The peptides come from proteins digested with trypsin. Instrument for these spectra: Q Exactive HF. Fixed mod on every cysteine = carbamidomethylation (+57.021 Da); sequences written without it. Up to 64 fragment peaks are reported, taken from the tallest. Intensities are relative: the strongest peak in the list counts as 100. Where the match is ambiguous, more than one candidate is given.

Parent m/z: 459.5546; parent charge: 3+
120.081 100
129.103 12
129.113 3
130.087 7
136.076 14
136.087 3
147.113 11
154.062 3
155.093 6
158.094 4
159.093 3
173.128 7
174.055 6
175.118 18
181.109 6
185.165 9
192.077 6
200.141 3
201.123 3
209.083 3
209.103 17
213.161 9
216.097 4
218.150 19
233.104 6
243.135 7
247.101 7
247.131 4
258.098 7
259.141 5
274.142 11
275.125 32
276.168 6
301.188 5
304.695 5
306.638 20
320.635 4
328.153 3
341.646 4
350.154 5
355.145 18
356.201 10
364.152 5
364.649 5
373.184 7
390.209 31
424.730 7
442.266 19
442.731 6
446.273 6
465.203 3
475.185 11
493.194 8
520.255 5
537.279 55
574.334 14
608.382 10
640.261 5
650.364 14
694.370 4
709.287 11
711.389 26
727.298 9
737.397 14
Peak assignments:
- 175.118: y(1)
- 276.168: y(2)
- 390.209: y(3)
- 537.279: y(4)
- 650.364: y(5)
- 737.397: y(6)
- 442.731: y(7)^2
- 275.125: b(2)
- 493.194: b(3)
- 247.101: b(3)^2
- 640.261: b(4)
- 320.635: b(4)^2
- 727.298: b(5)
- 364.152: b(5)^2
- 158.094: y(1)-NH3
- 259.141: y(2)-NH3
- 373.184: y(3)-NH3
- 520.255: y(4)-NH3
- 475.185: b(3)-H2O
- 709.287: b(5)-H2O
- 355.145: b(5)-H2O^2
- 247.131: a(2)
- 465.203: a(3)
- 173.128: int. SL-CO
- 201.123: int. SL
- 216.097: int. NT
- 120.081: imm F
- 129.113: imm R
- 159.093: imm W
Interpretation: HHW[+31.9898]FSLFNTR
Probability correct: 0.90
Modifications: dioxidation on W3
Molecular formula: C64H85N19O16
Calculated monoisotopic mass: 1375.6422 Da
Precursor error: -0.1 ppm
Observed mass: 1375.642 Da